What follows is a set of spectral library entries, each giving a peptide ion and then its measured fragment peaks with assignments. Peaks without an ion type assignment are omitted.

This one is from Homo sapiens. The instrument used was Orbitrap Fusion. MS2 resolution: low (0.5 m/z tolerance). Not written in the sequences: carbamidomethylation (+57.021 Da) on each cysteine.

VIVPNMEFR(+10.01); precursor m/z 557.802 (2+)
"803.37","100" "y6"
"185.14","72" "y1 or a2"
"213.14","64" "b2"
"804.31","33" "y6 13C"
"902.42","31" "y7"
"402.28","29" "y6++"
"706.33","18" "y5"
"332.14","17" "y2"
"903.42","14" "y7 13C"
"592.28","10" "y4"
"689.33","6" "y5-NH3"
"120.13","5" "imm. F"
"785.28","5" "y6-H2O"
"707.32","5" "y5 13C"
"167.09","4" "y1-H2O"
"1015.52","3" "y8"
"461.28","3" "y3"
"314.17","2" "y2-H2O"
"593.31","2" "y4 13C"
Est. probability: 0.99

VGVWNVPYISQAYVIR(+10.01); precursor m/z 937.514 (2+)
"1219.62","100" "y10"
"1220.60","79" "y10 13C"
"159.04","15" "imm. W"
"610.33","9" "y10++"
"556.24","9" "b5"
"1433.68","8" "y12 13C"
"539.19","8" "b5-NH3"
"1318.65","8" "y11"
"1432.70","7" "y12"
"846.38","7" "y7"
"655.34","6" "b6"
"638.26","5" "b6-NH3"
"185.12","5" "y1"
"959.53","4" "y8"
"256.10","4" "b3"
"442.18","4" "b4"
"1122.57","4" "y9"
"397.28","3" "y3"
"1201.58","3" "y10-H2O"
"424.22","3" "b4-H2O"
"847.49","3" "y7 13C"
"528.26","3" "a5"
"1123.60","3" "y9 13C"
"298.14","2" "y2"
Est. probability: 0.99

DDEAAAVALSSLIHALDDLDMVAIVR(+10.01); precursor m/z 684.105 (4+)
"468.30","100" "y4"
"567.33","50" "y5"
"185.05","35" "y1"
"397.22","27" "y3"
"813.42","27" "y7"
"698.37","26" "y6"
"231.06","26" "b2"
"360.05","25" "b3"
"284.30","22" "y2 or y5++"
"431.15","20" "b4"
"939.74","20" "y17++"
"739.70","19" "y13++"
"469.30","17" "y4 13C"
"1031.66","16" "y19++"
"568.37","15" "y5 13C"
"202.99","13" "a2"
"672.26","12" "b7"
"266.11","11" "y2-H2O"
"502.09","11" "b5"
"699.46","11" "y6 13C"
"814.37","11" "y7 13C"
"1156.56","9" "y10"
"1340.63","8" "y12"
"361.03","8" "b3 13C"
"654.25","8" "b7-H2O"
"413.15","8" "b4-H2O"
"213.21","8" "b2-H2O"
Est. probability: 0.99

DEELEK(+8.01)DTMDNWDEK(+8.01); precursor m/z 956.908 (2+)
"374.13","100" "b3"
"245.05","84" "b2"
"1161.41","64" "y9"
"284.11","56" "y2"
"399.19","46" "y3"
"217.10","45" "a2"
"699.35","44" "y5"
"1297.48","43" "y10"
"266.10","43" "y2-H2O"
"159.01","36" "imm. W"
"1046.41","36" "y8"
"155.07","35" "y1"
"1426.50","30" "y11"
"1162.40","29" "y9 13C"
"585.29","25" "y4"
"814.35","24" "y6"
"375.16","24" "b3 13C"
"381.19","24" "y3-H2O"
"1298.61","23" "y10 13C"
"867.39","22" "b7"
"487.20","21" "b4"
"899.56","21" "y14++"
"469.19","20" "b4-H2O"
"1408.57","19" "y11-H2O"
"1143.47","18" "y9-H2O"
Est. probability: 0.99